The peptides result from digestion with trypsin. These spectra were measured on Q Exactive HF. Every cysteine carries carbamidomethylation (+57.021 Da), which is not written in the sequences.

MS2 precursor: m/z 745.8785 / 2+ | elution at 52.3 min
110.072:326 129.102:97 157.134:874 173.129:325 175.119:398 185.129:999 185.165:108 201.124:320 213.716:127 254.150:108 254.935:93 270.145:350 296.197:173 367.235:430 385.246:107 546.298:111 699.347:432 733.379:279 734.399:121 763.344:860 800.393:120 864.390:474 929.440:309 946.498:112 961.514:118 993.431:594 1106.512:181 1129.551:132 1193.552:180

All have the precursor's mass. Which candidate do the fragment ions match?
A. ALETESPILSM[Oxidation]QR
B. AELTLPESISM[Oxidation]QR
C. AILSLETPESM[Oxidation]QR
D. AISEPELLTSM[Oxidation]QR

C
Number of matched b and y ions: 2 for A, 1 for B, 8 for C and 2 for D.

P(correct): 0.99
Assigned peaks: a2 at 157.134; int(LS-CO) at 173.129; y1 at 175.119; b2 at 185.129; int(LS) at 201.124; b4-H2O at 367.235; b4 at 385.246; y6-CH4SO at 699.347; y6 at 763.344; y7-CH4SO at 800.393; y7 at 864.390; y8-CH4SO at 929.440; y8 at 993.431; y9 at 1106.512; y10-CH4SO at 1129.551; y10 at 1193.552